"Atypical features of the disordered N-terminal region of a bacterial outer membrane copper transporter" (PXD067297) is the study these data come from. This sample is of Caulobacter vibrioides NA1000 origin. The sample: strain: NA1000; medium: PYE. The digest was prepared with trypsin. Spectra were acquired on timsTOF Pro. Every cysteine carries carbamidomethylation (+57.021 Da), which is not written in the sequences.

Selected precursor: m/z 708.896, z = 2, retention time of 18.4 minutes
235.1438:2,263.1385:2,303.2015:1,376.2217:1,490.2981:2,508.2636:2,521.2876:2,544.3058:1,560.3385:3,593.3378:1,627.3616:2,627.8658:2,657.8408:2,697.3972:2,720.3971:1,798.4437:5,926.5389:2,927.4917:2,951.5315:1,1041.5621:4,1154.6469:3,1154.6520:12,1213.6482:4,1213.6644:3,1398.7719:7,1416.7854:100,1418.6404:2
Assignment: YVLDKTHASVVGK
Estimated confidence: confident, 99%
Lower-ranked matches: none found
PTMs: none; Chemical formula: C64H105N17O19; Monoisotopic mass: 1415.7773 Da; Matched intensity: 85%; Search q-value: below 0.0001; Species: Caulobacter vibrioides
Labelled peaks:
- a2, 235.1438
- b2, 263.1385
- y3, 303.2015
- b3, 376.2217
- b9++, 508.2636
- y10++, 521.2876
- y6, 560.3385
- y12++, 627.3616
- y12++ isotope, 627.8658
- y7, 697.3972
- b6, 720.3971
- y8, 798.4437
- y9, 926.5389
- y10, 1041.5621
- y11, 1154.6520
- b11, 1213.6644
- precursor, 1416.7854